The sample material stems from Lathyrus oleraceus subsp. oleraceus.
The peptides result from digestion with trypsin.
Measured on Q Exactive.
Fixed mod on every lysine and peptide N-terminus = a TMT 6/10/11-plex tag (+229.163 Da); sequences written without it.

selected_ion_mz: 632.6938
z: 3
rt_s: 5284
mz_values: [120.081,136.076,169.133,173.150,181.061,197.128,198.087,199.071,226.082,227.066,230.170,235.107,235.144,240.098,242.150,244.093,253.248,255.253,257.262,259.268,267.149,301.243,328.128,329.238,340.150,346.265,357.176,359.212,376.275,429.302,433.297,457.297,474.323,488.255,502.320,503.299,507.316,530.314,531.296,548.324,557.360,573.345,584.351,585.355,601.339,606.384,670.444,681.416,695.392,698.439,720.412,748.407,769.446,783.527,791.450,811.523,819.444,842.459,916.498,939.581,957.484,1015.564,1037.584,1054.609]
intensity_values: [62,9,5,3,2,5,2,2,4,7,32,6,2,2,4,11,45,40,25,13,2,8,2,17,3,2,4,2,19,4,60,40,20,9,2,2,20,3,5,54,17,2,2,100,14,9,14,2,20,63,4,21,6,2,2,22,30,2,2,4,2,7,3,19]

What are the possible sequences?
VQQLLQDFFN[+0.9840]GK, probability 99%

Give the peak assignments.
120.081: Imm-F | 230.170: tag ion | 242.150: internal QL | 244.093: internal QD | 301.243: a1 | 329.238: b1 | 357.176: internal LQD | 376.275: y1 | 429.302: a2 | 433.297: y2 | 457.297: b2 | 530.314: y3-18 | 531.296: y3-17 | 548.324: y3 | 557.360: a3 | 585.355: b3 | 670.444: a4 | 681.416: b4-17 | 695.392: y4 | 698.439: b4 | 783.527: a5 | 811.523: b5 | 842.459: y5 | 939.581: b6 | 957.484: y6 | 1037.584: b7-17 | 1054.609: b7

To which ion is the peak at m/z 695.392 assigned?
m/z 695.392 is labelled y4, which refers to the last 4 residues (FNGK), charge 1+.

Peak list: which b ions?
b1, b2, b3, b4, b5, b6 and b7.

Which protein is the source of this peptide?
70-kilodalton heat shock protein (KIW84_014507, A0A9D5BMU0, Pisum sativum), residues 512 to 523; number of other genes with the same peptide: 12.